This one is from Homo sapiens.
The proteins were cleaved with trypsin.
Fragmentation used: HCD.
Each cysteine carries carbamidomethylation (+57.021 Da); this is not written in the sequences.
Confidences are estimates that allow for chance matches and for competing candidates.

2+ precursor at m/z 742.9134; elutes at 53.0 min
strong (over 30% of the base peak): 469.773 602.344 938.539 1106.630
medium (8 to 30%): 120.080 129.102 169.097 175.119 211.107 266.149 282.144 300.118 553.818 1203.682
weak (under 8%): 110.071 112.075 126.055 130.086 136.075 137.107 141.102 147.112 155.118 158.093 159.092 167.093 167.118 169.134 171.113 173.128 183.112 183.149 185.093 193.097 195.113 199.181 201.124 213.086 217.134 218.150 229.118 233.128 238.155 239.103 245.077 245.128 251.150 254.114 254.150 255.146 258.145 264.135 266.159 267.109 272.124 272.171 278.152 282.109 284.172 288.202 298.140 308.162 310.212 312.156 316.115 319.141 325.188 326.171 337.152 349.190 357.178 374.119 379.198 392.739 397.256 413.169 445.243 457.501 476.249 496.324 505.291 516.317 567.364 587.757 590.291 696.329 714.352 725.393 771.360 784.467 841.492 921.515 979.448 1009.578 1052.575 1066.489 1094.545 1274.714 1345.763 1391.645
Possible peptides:
#1 (ac)-PAAPPAPGPGQLTLR, secure, 99%
PTMs: acetylation on the N-terminus
Chemical formula: C67H109N19O19
Precursor mass error: -1.7 ppm
Explained intensity: 65%
Observed mass: 1483.812 Da
Residues whose order the peaks leave open: P9-T13
Fragment assignments: {"112.075": "a1", "141.102": "int. AP-CO", "158.093": "y1-NH3", "167.118": "int. PP-CO", "169.097": "int. AP", "175.119": "y1", "183.112": "a2", "193.097": "b2-H2O", "195.113": "int. PP", "211.107": "b2", "254.150": "a3", "264.135": "b3-H2O", "266.149": "int. APP", "282.144": "b3", "288.202": "y2", "379.198": "b4", "392.739": "y7++", "469.773": "y9++", "476.249": "b5", "505.291": "y10++", "553.818": "y11++", "602.344": "y12++", "784.467": "y7", "841.492": "y8", "921.515": "y9-NH3", "938.539": "y9", "1009.578": "y10", "1106.630": "y11", "1203.682": "y12", "1274.714": "y13", "1345.763": "y14"}